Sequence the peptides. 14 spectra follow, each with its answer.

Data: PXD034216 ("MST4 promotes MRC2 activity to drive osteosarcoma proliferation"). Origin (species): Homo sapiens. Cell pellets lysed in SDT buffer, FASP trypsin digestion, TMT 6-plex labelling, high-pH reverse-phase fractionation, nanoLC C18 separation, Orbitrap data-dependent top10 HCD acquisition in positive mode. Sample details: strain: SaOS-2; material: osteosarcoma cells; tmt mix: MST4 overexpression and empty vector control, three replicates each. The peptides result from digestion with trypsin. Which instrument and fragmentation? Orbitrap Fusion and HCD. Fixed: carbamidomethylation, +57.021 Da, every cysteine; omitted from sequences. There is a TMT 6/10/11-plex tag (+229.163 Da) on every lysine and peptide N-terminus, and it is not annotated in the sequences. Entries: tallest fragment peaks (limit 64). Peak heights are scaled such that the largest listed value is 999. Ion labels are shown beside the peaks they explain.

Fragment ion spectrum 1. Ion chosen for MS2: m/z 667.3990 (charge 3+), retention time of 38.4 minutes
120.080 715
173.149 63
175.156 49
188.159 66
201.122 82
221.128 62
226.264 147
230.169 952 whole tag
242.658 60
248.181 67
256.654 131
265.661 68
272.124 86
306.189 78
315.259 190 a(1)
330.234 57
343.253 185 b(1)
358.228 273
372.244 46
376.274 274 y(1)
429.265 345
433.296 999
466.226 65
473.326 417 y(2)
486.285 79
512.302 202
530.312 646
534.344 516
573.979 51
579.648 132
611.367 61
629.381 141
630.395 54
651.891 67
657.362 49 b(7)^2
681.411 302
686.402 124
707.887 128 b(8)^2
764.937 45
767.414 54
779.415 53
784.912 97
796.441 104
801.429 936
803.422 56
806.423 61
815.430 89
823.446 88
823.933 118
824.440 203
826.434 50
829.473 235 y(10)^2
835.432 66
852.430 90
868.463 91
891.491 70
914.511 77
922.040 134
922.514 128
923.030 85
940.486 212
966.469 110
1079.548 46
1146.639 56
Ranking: {"LPEEKEETIPK": 0.90}

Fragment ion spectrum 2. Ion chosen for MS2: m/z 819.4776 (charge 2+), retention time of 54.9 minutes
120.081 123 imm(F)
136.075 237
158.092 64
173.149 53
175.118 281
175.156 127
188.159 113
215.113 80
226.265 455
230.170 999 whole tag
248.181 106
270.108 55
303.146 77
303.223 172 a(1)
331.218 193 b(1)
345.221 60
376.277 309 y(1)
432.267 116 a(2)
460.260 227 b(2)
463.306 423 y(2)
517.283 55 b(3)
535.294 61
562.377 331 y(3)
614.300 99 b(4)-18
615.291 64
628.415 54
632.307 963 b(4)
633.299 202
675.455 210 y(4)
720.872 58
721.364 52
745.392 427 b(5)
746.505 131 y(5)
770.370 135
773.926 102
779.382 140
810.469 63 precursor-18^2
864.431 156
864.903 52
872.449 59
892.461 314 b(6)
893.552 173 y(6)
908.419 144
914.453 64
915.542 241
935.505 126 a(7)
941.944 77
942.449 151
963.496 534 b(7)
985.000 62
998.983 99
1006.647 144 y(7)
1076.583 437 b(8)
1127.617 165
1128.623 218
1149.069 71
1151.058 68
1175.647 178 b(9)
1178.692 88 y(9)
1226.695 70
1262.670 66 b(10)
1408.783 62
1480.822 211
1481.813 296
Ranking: {"TEGDIFAIVSK": 0.99}

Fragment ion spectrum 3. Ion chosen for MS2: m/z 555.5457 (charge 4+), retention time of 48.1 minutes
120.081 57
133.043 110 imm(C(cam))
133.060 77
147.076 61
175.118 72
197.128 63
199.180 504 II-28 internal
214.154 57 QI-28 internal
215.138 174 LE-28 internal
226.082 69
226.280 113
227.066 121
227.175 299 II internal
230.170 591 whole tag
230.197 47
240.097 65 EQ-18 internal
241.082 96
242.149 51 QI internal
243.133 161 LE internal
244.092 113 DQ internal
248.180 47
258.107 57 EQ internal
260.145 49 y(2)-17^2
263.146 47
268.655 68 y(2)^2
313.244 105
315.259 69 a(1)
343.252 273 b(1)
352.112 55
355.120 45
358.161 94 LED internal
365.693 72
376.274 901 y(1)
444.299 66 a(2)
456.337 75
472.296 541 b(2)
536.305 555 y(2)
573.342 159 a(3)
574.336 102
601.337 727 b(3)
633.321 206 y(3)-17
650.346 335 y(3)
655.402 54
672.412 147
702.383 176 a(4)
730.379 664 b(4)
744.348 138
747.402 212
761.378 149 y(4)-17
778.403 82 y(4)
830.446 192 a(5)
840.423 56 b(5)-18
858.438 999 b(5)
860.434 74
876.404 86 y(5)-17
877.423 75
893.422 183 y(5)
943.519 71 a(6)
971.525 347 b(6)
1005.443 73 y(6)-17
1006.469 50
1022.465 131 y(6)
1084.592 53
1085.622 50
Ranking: {"LEEEQIILEDQNCK": 0.99}

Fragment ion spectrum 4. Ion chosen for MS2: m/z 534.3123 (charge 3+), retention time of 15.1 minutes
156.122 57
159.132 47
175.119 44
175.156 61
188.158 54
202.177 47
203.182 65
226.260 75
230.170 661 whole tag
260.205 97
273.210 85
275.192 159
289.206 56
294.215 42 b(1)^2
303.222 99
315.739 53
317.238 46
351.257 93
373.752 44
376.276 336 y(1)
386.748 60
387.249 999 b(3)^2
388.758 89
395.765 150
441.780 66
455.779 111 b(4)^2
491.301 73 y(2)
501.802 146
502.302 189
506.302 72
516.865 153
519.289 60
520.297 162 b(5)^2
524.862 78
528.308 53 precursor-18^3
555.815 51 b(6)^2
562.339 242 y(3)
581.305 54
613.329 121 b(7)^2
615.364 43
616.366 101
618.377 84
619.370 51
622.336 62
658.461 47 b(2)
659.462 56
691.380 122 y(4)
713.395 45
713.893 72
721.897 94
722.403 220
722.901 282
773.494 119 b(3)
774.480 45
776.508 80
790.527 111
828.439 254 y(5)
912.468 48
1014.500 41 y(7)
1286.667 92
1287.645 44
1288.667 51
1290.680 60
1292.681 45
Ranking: {"KADHEADK": 0.99}

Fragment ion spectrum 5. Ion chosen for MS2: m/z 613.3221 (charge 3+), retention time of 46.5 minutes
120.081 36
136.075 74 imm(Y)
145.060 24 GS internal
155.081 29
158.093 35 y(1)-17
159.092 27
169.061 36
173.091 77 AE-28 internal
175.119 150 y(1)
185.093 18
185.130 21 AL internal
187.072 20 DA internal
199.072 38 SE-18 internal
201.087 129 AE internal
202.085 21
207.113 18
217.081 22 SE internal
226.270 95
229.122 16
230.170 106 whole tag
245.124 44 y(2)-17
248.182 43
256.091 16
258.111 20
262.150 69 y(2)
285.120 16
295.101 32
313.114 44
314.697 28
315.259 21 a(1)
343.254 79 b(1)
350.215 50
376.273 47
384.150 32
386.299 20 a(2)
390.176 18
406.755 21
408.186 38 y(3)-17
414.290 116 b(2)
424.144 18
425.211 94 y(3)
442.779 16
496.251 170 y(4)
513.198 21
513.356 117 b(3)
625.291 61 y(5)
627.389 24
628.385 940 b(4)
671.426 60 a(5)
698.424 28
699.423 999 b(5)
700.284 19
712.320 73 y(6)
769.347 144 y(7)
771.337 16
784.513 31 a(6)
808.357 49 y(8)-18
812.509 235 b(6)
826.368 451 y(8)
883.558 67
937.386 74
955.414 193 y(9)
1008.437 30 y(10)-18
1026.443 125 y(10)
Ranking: {"LAVDALAEGGSEAYSR": 0.99}

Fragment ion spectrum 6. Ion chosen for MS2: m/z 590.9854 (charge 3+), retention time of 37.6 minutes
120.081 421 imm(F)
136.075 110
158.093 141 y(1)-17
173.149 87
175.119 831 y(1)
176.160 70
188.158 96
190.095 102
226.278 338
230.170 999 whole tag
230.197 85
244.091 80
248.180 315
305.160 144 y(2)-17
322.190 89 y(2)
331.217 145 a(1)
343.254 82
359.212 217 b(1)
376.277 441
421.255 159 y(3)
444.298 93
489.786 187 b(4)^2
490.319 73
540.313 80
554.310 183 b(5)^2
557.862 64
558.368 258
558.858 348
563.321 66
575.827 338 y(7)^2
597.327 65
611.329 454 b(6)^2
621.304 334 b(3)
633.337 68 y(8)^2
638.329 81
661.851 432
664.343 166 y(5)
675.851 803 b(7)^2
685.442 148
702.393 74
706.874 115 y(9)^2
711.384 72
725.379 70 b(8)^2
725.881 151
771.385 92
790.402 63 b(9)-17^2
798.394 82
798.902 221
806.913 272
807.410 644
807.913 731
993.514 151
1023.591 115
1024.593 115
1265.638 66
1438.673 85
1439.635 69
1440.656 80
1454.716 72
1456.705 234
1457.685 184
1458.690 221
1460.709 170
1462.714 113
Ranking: {"EFDKENEVFR": 0.99}

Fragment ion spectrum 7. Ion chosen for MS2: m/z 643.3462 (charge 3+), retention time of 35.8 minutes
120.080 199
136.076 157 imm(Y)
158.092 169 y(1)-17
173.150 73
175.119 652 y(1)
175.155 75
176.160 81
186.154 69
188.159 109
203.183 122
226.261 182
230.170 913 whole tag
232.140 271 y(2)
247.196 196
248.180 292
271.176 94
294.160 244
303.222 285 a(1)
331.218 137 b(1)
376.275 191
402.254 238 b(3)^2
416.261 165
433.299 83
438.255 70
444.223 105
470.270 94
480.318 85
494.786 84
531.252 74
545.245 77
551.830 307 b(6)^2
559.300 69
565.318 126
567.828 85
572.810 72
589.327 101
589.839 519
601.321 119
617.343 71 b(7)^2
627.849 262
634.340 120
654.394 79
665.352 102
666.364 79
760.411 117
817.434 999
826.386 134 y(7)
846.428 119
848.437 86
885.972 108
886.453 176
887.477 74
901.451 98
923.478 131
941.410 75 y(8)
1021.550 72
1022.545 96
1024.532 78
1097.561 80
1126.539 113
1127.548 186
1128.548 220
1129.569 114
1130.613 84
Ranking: {"TKDAIDMYTQAGR": 0.99}

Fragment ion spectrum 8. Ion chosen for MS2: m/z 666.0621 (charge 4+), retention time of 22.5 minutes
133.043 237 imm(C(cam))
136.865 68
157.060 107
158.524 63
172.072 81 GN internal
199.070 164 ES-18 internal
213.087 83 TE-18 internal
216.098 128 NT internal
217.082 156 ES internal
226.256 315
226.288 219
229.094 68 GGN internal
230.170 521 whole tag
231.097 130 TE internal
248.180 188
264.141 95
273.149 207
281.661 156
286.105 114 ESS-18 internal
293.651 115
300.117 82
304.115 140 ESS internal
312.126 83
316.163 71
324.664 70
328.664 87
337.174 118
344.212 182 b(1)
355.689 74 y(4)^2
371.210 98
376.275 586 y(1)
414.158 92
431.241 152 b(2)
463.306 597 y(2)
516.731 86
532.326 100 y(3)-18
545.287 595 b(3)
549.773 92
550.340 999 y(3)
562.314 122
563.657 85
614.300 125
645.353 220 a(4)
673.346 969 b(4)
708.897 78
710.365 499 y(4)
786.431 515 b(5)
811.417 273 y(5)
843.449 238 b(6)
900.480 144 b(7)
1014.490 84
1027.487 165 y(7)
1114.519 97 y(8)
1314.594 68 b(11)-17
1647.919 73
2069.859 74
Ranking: {"NSNQLGGNTESSESSETCSSK": 0.99}

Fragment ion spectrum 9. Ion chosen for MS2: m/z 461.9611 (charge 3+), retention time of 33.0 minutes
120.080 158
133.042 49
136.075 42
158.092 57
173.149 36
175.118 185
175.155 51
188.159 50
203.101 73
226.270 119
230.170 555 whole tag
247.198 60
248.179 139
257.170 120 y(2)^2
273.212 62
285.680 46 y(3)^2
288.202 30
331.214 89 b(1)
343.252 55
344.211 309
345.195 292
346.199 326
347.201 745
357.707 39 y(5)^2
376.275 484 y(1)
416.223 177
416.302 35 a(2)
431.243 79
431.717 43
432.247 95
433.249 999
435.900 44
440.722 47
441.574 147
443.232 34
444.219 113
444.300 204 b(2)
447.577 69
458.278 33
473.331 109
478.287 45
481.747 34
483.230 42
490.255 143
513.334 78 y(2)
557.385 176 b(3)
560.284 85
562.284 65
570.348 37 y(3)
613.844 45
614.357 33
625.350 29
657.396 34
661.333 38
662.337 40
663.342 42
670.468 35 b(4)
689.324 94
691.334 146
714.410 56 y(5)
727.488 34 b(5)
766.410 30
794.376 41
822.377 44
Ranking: {"TIILGSGHK": 0.99}

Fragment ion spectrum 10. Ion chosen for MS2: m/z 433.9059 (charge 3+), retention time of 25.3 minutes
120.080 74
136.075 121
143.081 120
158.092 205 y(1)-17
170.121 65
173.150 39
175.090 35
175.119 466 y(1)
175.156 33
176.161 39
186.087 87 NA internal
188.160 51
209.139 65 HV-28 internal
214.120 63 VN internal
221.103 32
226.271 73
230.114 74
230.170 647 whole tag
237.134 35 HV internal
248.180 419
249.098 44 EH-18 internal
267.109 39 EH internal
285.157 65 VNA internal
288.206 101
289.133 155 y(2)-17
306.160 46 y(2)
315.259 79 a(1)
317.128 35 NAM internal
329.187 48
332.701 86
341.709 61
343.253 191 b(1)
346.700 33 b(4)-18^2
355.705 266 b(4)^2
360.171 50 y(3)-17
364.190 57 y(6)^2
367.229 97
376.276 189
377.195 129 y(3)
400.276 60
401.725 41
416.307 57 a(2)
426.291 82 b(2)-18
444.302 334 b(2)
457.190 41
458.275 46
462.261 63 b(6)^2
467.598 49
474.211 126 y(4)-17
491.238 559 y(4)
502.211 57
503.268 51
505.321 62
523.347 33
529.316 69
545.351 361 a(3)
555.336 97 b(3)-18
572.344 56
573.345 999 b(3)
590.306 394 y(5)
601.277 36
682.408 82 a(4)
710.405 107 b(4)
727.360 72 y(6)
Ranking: {"LTEHVNAMR": 0.99}

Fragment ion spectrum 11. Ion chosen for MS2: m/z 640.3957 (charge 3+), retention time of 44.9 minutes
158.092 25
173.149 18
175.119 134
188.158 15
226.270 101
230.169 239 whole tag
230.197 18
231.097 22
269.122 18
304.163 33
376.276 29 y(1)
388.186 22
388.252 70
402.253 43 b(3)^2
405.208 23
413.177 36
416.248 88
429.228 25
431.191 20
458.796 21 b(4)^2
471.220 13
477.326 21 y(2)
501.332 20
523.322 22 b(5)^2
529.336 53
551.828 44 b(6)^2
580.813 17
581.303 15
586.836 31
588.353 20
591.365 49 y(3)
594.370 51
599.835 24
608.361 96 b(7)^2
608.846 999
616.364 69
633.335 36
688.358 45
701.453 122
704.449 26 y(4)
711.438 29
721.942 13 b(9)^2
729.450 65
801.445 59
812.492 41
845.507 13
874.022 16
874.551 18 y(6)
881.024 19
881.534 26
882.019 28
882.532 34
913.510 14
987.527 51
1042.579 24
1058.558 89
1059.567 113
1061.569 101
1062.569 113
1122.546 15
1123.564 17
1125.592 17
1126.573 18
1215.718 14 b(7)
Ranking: {"SKELEGLINTK": 0.90}

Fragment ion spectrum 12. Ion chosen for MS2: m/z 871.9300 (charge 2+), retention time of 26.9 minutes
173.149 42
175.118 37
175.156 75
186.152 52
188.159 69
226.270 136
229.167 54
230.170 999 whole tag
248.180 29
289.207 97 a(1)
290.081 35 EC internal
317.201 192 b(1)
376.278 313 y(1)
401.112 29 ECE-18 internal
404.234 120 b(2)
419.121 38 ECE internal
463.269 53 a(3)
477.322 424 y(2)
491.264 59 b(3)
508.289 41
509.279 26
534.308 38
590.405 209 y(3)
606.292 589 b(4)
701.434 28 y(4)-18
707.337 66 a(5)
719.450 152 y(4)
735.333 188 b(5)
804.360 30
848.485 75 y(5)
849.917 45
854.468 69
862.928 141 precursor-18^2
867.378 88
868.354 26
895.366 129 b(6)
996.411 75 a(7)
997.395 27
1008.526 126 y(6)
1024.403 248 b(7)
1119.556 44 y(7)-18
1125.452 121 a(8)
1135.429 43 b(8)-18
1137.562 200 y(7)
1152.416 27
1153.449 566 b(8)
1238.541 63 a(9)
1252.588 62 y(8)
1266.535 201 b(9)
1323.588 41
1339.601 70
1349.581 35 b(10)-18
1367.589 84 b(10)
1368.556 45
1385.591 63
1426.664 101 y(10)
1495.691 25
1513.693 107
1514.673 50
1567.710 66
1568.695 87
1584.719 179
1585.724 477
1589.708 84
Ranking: {"SSSDECEEITK": 0.99}

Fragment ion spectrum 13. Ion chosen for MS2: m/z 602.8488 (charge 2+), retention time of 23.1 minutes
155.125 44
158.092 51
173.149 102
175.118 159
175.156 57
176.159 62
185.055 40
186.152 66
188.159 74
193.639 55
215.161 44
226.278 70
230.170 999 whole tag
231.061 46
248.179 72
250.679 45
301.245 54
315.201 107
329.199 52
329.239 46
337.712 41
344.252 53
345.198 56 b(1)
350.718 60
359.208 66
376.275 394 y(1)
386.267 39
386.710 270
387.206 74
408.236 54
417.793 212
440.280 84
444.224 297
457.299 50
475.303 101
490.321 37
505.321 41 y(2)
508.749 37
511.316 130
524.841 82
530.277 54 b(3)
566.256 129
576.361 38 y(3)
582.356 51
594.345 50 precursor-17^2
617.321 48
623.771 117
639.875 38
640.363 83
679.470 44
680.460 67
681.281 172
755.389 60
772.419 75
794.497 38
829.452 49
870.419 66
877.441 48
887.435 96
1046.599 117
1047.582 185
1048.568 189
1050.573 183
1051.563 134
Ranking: {"DNAVAEK": 0.85}

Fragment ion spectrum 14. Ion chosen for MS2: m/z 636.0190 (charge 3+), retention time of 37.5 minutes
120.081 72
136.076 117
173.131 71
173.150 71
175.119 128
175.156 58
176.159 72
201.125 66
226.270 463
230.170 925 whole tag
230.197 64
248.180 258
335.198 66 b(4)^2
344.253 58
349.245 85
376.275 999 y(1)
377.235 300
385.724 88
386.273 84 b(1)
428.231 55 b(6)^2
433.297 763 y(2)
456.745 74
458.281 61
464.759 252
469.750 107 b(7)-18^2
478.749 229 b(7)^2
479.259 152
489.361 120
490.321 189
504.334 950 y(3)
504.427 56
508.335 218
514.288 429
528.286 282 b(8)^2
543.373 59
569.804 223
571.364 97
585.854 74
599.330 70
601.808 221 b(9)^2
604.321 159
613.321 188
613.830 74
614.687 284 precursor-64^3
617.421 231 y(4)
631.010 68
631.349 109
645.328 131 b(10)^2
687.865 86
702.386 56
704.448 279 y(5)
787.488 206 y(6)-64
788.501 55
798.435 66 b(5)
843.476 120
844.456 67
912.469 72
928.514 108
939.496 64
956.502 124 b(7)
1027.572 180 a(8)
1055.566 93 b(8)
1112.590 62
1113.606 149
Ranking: {"RPGEEGTVM[Oxidation]SLAGK": 0.99}